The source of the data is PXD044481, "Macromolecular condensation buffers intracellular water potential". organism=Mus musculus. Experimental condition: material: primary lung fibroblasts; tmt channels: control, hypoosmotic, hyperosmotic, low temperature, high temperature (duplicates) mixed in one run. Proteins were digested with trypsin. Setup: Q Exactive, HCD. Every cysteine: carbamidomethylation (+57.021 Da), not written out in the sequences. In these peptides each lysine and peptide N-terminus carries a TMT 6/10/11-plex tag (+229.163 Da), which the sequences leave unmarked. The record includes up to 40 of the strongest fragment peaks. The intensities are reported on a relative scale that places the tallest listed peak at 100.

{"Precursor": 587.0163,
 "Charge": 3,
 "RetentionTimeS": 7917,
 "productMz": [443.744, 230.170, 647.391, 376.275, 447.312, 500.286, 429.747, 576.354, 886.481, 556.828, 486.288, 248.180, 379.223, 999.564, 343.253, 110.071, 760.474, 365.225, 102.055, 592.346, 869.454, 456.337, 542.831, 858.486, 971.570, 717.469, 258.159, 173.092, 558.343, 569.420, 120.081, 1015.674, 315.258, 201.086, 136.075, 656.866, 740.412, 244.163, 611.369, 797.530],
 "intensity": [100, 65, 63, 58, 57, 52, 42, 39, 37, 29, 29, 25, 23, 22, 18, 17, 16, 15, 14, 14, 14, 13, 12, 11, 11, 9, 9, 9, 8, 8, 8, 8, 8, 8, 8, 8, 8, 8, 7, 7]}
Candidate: REIEELLAEAK (near certain)
Mods: only the fixed ones; Formula: C72[13C]8H137N17[15N]2O24; Mass error: -1.3 ppm; Intensity explained: 74%; Bonds covered: 8 of 10; Species: Mus musculus; Observed mass: 1758.027 Da; Order not shown by the fragments: R1-E2, I3-E4
Peak assignments: 102.055 imm E | 173.092 internal AE-28 | 201.086 internal AE | 230.170 whole tag | 258.159 b(2)^2 | 376.275 y(1) | 379.223 b(4)^2 | 443.744 b(5)^2 | 447.312 y(2) | 500.286 b(6)^2 | 556.828 b(7)^2 | 558.343 y(3)-18 | 576.354 y(3) | 592.346 b(8)^2 | 611.369 b(3)-17 | 647.391 y(4) | 656.866 b(9)^2 | 740.412 b(4)-17 | 760.474 y(5) | 858.486 a(5) | 869.454 b(5)-17 | 886.481 b(5) | 971.570 a(6) | 999.564 b(6)